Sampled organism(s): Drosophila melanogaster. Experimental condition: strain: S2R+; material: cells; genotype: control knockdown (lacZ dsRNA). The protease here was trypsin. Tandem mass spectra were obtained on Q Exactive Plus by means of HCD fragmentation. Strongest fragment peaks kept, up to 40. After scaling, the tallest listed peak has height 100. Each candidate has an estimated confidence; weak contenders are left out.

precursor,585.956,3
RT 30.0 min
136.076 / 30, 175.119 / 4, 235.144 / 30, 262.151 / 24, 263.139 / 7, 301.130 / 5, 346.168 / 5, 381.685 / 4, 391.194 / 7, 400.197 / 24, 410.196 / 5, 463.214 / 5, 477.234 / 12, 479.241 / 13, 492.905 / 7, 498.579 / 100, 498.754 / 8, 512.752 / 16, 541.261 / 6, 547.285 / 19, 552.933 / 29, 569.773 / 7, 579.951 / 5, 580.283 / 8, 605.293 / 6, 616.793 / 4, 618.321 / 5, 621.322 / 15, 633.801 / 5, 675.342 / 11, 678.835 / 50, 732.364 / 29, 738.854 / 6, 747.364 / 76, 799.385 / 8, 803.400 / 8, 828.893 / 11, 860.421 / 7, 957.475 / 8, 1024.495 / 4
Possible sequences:
  VYHDRQPGAGGAGVESR [0.99]
Molecular formula: C73H114N26O25
Calculated monoisotopic mass: 1754.8448 Da
Matched intensity: 94%
Cleavages seen: 15 of 16
Protein match: La-related protein 1 (larp, Q9VAW5)
Location: 574-590
Species: Drosophila melanogaster
Precursor neutral mass: 1754.846 Da
Peak assignments:
y15(3+): 498.579
y15(2+): 747.364
y14(2+): 678.835
imm(Y): 136.076
a2: 235.144
y8: 732.364
y16(3+): 552.933
b3: 400.197
y2: 262.151
y5: 547.285
b9(2+): 512.752
y13(2+): 621.322
y11(2+): 479.241
b8(2+): 477.234
y16(2+): 828.893
y7: 675.342
b6: 799.385
y9: 803.400
y11: 957.475
prec-NH3(3+): 580.283
b2: 263.139
y10: 860.421
b11(2+): 569.773
y3: 391.194
b15-H2O(2+): 738.854
b12(2+): 605.293
b10(2+): 541.261
b13(2+): 633.801
int(YH): 301.130
y6: 618.321
prec-H2O(3+): 579.951
y1: 175.119
b9: 1024.495